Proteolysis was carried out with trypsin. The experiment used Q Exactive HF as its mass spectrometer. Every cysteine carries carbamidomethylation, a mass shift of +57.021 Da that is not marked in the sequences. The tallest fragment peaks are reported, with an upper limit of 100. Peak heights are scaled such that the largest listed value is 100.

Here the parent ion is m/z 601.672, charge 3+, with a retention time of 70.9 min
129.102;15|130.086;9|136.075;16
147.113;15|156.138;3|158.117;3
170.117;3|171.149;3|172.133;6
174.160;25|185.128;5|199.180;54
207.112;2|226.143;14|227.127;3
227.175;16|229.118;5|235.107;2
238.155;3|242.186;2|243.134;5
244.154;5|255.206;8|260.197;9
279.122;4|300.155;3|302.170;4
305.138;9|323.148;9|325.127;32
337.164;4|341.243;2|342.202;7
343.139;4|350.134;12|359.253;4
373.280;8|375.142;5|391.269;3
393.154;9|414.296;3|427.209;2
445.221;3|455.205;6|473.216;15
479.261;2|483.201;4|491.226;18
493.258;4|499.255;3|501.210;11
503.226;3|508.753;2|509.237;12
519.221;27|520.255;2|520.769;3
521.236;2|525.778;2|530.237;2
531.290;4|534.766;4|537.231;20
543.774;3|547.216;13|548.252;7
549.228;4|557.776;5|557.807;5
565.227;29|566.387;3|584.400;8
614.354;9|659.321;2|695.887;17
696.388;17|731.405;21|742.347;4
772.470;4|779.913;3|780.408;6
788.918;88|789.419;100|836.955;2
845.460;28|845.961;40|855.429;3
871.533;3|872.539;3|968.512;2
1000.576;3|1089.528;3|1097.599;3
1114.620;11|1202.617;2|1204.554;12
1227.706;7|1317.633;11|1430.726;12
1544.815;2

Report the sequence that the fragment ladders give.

Precursor (3+) at m/z 601.672: neutral mass 1801.994 Da.

y fragments, read from the C-terminus, starting with one water and one proton (19.018):
y1 147.113: +128.095 = K
y2 260.197: +113.084 = L/I
y3 373.280: +113.083 = L/I
y ion 772.470: +399.190 = a gap (residues unknown)
y ion 871.533: +99.063 = V
y ion 1000.576: +129.043 = E
y ion 1114.620: +114.044 = N
y ion 1227.706: +113.086 = L/I
How far from the last y ion to MH+? 575.30 = a gap (residues unknown)

b series read N-terminus first; origin at a proton (1.007):
b2 227.175: +226.168 = maybe L/I + L/I
b3 342.202: +115.027 = D
b ion 1430.726: +1088.524 = a gap (residues unknown)
Remainder from the last b ion to MH+ minus water: 354.26 = a gap (residues unknown)

From b 342.202, y 1227.706 and the neutral mass: 234.10 = a gap, perhaps A + Y, or F + S, or H + P

Sequence with mass gaps: <226.168>D<234.10>LNEV<399.190>LLK. I and L are not distinguished.

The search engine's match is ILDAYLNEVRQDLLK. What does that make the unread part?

226.168: IL, 226.168 by calculation
234.10: AY, 234.100 by calculation
399.190: RQD, 399.187 by calculation
The peptide's calculated mass is 1801.994 Da.

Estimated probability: 99%
Explained peaks:
mz,ion
789.419,y13 2+ 13C
788.918,y13 2+
199.180,a2
845.961,y14 2+ 13C
845.460,y14 2+
731.405,y12 2+
696.388,y11 2+ 13C
695.887,y11 2+
227.175,b2
136.075,imm(Y)
147.113,y1
129.102,y1-H2O
1430.726,b12
350.134,internal DAY
1114.620,y9
260.197,y2
614.354,y10 2+
130.086,y1-NH3
373.280,y3
342.202,b3
1227.706,y10
780.408,y13-NH3 2+
557.807,y9 2+
772.470,y6
300.155,internal LDA
1097.599,y9-NH3
779.913,y13-H2O 2+
871.533,y7
1000.576,y8
242.186,y2-H2O